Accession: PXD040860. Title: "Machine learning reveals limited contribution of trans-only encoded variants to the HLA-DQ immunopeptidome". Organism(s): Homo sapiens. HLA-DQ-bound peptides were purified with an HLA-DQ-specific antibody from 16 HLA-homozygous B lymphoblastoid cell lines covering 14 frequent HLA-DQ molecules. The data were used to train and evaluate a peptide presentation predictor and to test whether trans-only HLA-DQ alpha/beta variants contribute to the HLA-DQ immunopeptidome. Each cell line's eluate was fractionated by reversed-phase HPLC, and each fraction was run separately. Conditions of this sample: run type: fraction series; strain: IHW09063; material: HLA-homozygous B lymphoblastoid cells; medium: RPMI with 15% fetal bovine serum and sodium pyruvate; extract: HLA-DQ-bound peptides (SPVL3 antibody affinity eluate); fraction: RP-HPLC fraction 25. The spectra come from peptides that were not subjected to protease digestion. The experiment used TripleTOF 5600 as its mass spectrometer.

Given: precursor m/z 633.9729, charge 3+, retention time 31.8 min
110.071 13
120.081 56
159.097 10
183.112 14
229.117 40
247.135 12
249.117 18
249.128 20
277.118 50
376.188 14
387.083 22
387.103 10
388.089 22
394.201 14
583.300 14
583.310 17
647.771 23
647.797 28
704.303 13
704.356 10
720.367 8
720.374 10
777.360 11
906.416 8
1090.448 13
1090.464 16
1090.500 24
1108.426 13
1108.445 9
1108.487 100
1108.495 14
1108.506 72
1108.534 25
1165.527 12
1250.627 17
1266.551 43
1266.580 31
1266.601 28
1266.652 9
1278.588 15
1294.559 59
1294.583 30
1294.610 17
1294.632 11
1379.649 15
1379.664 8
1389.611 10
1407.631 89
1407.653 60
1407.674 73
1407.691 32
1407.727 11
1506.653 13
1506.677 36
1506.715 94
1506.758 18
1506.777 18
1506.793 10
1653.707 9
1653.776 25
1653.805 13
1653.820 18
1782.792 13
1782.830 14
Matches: {"RPSGANHGESDWLVFEV": "99%"}
Modifications: none; Formula: C84H122N24O27; Calculated monoisotopic mass: 1898.8911 Da; Intensity explained: 43%; Bond coverage: 10 of 16; Protein: Roundabout homolog 1 (ROBO1, Q9Y6N7); Species: Homo sapiens; Observed mass: 1898.897 Da
Fragment matches: 110.071 immonium H | 120.081 immonium F | 229.117 y2-18 | 247.135 y2 | 376.188 y3-18 | 394.201 y3 | 583.300 b6 | 647.771 b12^2 | 704.303 b13^2 | 720.367 b7 | 777.360 b8 | 906.416 b9 | 1090.464 b11-18 | 1108.487 b11 | 1266.551 a12 | 1294.559 b12 | 1379.649 a13 | 1389.611 b13-18 | 1407.631 b13 | 1506.715 b14 | 1653.776 b15 | 1782.830 b16